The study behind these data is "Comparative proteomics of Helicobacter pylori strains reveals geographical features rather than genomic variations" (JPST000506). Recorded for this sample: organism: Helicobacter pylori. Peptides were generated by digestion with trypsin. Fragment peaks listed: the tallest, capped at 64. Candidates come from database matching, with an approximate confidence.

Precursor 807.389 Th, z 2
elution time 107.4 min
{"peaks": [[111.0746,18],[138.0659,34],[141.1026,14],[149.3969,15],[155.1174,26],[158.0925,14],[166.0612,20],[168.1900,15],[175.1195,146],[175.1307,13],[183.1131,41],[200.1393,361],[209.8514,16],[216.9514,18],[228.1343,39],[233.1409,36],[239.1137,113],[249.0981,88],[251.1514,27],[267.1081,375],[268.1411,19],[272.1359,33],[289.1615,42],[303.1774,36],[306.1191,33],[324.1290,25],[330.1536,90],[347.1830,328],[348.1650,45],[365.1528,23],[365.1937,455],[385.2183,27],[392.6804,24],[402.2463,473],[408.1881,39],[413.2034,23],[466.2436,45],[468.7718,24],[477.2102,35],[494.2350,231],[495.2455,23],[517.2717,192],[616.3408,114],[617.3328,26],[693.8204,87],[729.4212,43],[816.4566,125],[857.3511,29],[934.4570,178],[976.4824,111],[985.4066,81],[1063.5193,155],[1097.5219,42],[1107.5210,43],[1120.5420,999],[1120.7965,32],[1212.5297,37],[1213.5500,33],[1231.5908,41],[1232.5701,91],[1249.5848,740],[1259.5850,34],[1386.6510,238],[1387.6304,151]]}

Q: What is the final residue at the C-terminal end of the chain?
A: R, arginine.

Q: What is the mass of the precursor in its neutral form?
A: 1612.763 Da, calculated as (m/z − 1.00728) × 2.

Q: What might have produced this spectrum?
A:
1. NIHEGSC[Carbamidomethyl]SLVDLNR, probability 0.99

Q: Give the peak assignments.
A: 158.0925 [y1-NH3], 175.1195 [y1], 200.1393 [a2], 228.1343 [b2], 239.1137 [int HE-CO], 249.0981 [int HE-H2O], 251.1514 [int IH], 267.1081 [int HE], 272.1359 [y2-NH3], 289.1615 [y2], 306.1191 [int HEG-H2O], 324.1290 [int HEG], 347.1830 [b3-H2O], 348.1650 [b3-NH3], 365.1937 [b3], 385.2183 [y3-NH3], 402.2463 [y3], 466.2436 [a4], 477.2102 [b4-NH3], 494.2350 [b4], 517.2717 [y4], 616.3408 [y5], 693.8204 [y12++], 729.4212 [y6], 816.4566 [y7], 976.4824 [y8], 1063.5193 [y9], 1120.5420 [y10], 1212.5297 [b11], 1249.5848 [y11], 1386.6510 [y12]